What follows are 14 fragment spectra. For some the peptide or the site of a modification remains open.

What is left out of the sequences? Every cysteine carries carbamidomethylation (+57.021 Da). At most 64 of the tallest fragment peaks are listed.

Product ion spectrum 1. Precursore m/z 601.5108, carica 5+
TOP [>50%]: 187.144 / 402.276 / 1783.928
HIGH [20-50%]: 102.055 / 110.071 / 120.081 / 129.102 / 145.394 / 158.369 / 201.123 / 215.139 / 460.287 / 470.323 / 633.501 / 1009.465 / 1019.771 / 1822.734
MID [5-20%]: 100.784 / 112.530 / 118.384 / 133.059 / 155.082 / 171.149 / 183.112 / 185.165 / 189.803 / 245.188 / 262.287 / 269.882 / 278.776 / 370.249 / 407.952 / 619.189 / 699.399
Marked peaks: 460.287 y4; 215.139 b2; 187.144 a2; 102.055 E immonium; 110.071 H immonium; 120.081 F immonium
Candidate: TIIGFGSPNKAGTHDSHGAPLGDAEIALTR
Reliability: possible, 60%
Could also be: anything else (possible, 40%)

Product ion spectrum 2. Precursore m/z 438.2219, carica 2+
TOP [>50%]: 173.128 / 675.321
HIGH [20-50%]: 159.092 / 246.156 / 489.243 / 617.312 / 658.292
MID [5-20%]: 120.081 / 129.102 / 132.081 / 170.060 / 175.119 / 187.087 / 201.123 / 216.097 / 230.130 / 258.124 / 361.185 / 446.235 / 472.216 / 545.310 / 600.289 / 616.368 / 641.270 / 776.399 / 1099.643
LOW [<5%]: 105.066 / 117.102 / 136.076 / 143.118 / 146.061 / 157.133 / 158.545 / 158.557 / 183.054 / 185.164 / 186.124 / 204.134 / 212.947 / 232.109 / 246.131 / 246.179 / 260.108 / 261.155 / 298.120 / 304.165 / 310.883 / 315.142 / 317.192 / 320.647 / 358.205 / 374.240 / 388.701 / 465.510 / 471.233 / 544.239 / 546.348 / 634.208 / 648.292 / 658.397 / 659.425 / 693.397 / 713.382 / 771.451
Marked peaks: 175.119 y1; 246.156 y2; 361.185 y3; 489.243 y4; 675.321 y5; 201.123 b2; 471.233 y4-H2O; 472.216 y4-NH3; 658.292 y5-NH3; 173.128 a2; 159.092 W immonium
Candidate: SLWQDAR
Reliability: confident, 98%

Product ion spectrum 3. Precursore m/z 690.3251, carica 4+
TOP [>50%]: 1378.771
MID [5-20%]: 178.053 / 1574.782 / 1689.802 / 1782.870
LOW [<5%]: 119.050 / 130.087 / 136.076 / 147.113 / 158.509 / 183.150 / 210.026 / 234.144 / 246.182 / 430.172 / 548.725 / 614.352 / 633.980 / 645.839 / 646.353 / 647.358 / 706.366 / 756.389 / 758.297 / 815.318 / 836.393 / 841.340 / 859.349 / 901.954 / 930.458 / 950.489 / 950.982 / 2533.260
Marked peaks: 147.113 y1; 246.182 y2; 614.352 y6; 706.366 y14++; 1574.782 y15; 1689.802 y16; 901.954 y17++; 950.489 y18++; 633.980 y18+++; 758.297 b7; 859.349 b8; 430.172 b8++; 130.087 y1-NH3; 836.393 y16-H2O++; 841.340 b8-H2O; 136.076 Y immonium
Candidate: M[Oxidation]AMHGVDTPIDYLNSHGTSTPVGDVK
Reliability: possible, 45%
Could also be: MAM[Oxidation]HGVDTPIDYLNSHGTSTPVGDVK (possible, 45%)
Localization is not certain.

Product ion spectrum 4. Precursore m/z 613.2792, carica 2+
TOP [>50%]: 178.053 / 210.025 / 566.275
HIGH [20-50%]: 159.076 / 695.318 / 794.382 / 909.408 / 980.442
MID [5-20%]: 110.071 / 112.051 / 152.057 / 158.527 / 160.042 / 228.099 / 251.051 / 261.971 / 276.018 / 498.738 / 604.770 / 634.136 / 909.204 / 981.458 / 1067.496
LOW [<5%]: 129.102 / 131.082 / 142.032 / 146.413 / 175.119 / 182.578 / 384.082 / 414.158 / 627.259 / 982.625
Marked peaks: 175.119 y1; 566.275 y4; 695.318 y5; 794.382 y6; 909.408 y7; 980.442 y8; 1067.496 y9; 159.076 b2; 228.099 b3-H2O; 414.158 b5-H2O; 131.082 a2; 604.770 p-NH3++
Candidate: TGSADVEPYMR
Reliability: confident, 99%

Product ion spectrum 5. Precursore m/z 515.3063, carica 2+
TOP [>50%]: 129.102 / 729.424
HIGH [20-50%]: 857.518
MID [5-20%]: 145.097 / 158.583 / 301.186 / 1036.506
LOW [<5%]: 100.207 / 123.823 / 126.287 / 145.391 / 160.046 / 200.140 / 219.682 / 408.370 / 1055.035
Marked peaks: 729.424 y7; 301.186 b3
Candidate: KTAVEAAIAR
Reliability: possible, 60%
Could also be: anything else (possible, 40%)

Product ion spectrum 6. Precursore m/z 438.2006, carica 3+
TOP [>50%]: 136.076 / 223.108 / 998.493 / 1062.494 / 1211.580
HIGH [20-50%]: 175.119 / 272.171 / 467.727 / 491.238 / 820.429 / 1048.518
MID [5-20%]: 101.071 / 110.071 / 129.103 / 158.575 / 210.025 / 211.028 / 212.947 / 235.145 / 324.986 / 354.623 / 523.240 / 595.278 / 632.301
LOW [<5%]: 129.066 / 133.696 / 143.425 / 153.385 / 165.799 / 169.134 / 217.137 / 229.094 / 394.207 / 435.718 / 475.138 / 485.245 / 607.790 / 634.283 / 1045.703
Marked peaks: 175.119 y1; 394.207 y6++; 467.727 y7++; 1062.494 y8; 435.718 y7-CH4SO++; 998.493 y8-CH4SO; 523.240 y8-NH3++; 223.108 a2; 101.071 Q immonium; 136.076 Y immonium
Candidate: SYQM[Oxidation]NPMNRR
Reliability: probable, 85%
Could also be: anything else (unlikely, 15%)

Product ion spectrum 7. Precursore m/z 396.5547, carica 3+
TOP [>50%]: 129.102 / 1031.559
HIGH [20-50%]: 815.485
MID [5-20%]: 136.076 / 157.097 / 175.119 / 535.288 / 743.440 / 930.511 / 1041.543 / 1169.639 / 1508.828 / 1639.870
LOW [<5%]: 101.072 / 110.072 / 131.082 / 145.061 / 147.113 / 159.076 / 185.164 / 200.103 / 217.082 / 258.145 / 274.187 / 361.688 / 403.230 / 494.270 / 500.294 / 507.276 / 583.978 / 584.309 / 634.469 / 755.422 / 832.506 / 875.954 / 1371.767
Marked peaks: 175.119 y1; 815.485 y7; 930.511 y8; 1031.559 y9; 157.097 b2; 258.145 b3; 507.276 b10++; 500.294 y4-NH3; 129.102 a2; 200.103 int AQ; 217.082 int TD; 101.072 Q immonium
Candidate: GVTDAQVVSRR
Reliability: probable, 90%

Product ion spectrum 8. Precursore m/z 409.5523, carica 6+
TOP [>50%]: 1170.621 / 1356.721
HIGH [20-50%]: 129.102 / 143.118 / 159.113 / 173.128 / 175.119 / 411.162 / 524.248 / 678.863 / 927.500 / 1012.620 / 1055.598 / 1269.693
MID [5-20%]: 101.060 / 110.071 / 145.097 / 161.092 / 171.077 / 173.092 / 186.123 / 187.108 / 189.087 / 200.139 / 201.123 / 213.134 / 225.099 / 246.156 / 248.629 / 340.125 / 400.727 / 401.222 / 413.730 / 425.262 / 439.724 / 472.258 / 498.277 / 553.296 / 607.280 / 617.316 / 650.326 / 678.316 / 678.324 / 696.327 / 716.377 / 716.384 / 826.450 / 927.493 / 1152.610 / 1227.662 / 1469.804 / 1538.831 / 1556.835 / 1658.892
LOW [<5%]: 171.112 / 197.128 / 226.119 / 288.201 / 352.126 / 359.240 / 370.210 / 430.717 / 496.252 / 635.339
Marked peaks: 175.119 y1; 288.201 y2; 425.262 y3; 213.134 y3++; 370.210 y6++; 826.450 y7; 413.730 y7++; 927.500 y8; 1055.598 y9; 1170.621 y10; 1269.693 y11; 635.339 y11++; 1356.721 y12; 678.863 y12++; 1469.804 y13; 1556.835 y14; 553.296 y15+++; 225.099 b2; 340.125 b3; 411.162 b4; 524.248 b5; 696.327 b7; 1152.610 y10-H2O; 1538.831 y14-H2O; 607.280 b6-H2O; 678.324 b7-H2O; 439.724 b9-H2O++; 496.252 a5; 143.118 int AV-CO; 145.097 int TA-CO; 159.113 int SV-CO; 161.092 int TS-CO; 171.077 int TS-H2O; 171.112 int AV; 173.092 int TA; 173.128 int VT-CO; 187.108 int SV; 189.087 int TS; 201.123 int VT; 110.071 H immonium
Candidate: SHDALTAVTSLSVDKTSGEKHLR
Reliability: confident, 99%

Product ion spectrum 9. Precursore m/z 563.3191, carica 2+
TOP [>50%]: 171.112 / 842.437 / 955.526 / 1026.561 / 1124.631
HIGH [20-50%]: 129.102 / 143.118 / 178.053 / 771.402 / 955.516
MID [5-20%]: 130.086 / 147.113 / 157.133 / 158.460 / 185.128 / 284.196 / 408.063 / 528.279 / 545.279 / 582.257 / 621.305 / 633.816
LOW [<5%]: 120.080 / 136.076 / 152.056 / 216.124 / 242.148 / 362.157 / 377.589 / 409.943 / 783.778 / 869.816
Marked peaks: 147.113 y1; 528.279 y4; 771.402 y6; 842.437 y7; 955.526 y8; 1026.561 y9; 171.112 b2; 284.196 b3; 129.102 y1-H2O; 130.086 y1-NH3; 143.118 a2; 157.133 int AL-CO; 185.128 int AL; 120.080 F immonium; 136.076 Y immonium
Candidate: VALADKYFAK
Reliability: confident, 99%

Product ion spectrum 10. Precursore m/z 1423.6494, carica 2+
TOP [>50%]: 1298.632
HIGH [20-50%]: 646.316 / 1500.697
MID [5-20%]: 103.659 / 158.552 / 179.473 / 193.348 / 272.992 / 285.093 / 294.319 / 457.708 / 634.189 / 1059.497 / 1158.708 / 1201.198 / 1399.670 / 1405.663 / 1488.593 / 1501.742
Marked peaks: 646.316 y6; 1059.497 y10; 1298.632 y13; 1399.670 y14
Candidate: DALNSGSAGTEDEVTTPAADNAIAEAAER
Reliability: possible, 60%
Could also be: anything else (possible, 40%)

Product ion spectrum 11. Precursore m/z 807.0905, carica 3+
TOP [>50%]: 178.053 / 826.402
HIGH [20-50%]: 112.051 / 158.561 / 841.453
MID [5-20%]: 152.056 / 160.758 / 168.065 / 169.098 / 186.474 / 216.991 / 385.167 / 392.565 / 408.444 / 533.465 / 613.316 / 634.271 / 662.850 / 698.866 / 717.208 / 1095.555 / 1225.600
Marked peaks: 826.402 y8; 841.453 b7; 1225.600 b11; 613.316 b11++; 662.850 b12++
Candidate: RLENQLSPATDVAVVPHSSAAKE
Reliability: possible, 60%
Could also be: anything else (possible, 40%)

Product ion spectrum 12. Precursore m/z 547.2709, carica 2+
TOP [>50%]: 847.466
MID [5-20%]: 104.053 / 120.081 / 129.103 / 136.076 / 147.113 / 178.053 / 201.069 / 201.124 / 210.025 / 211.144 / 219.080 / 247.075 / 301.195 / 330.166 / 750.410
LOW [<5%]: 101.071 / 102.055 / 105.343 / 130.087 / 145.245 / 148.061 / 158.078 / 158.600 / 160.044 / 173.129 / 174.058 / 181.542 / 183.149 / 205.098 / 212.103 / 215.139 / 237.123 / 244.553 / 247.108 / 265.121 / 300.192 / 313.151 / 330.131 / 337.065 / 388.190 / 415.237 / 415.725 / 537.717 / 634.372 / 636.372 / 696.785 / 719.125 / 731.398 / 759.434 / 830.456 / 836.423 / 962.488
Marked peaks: 147.113 y1; 636.372 y5; 750.410 y6; 847.466 y7; 962.488 y8; 247.075 b2; 129.103 y1-H2O; 130.087 y1-NH3; 415.725 y7-NH3++; 219.080 a2; 212.103 int PN; 313.151 int PNT; 101.071 Q immonium; 104.053 M immonium; 120.081 F immonium
Candidate: MDPNTQFLK
Reliability: confident, 99%

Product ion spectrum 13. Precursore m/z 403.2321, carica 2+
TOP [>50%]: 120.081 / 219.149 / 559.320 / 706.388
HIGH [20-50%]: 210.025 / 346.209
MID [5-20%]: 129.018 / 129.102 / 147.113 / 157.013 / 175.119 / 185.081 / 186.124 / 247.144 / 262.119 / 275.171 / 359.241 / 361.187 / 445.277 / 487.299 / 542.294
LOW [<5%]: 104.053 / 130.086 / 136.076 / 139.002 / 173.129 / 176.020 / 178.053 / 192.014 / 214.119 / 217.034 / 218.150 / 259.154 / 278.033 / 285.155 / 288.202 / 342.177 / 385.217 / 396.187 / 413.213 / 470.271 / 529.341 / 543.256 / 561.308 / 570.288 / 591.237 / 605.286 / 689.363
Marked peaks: 147.113 y1; 218.150 y2; 275.171 y3; 346.209 y4; 445.277 y5; 559.320 y6; 706.388 y7; 247.144 b2; 361.187 b3; 129.102 y1-H2O; 130.086 y1-NH3; 542.294 y6-NH3; 689.363 y7-NH3; 219.149 a2; 186.124 int NV-CO; 214.119 int NV; 262.119 int FN; 285.155 int NVA; 342.177 int NVAG; 120.081 F immonium
Candidate: VFNVAGAK
Reliability: confident, 99%

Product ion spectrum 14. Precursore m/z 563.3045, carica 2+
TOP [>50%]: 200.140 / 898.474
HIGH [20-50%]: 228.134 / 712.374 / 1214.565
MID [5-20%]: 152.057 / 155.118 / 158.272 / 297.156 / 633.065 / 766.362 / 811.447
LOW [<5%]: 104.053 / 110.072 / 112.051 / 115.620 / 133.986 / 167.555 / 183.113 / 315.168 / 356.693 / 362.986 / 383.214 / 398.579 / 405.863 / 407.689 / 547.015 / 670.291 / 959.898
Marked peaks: 383.214 y3; 712.374 y6; 356.693 y6++; 811.447 y7; 898.474 y8; 228.134 b2; 315.168 b3; 297.156 b3-H2O; 200.140 a2; 110.072 H immonium
Candidate: NISVTEVHAR
Reliability: probable, 90%

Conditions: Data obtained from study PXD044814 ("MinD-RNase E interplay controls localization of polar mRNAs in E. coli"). Sample organism: Escherichia coli. The proteins had been digested by trypsin. Mass spectrometer: Q Exactive Plus. Charge deconvolution was applied to those fragments whose charge was readable.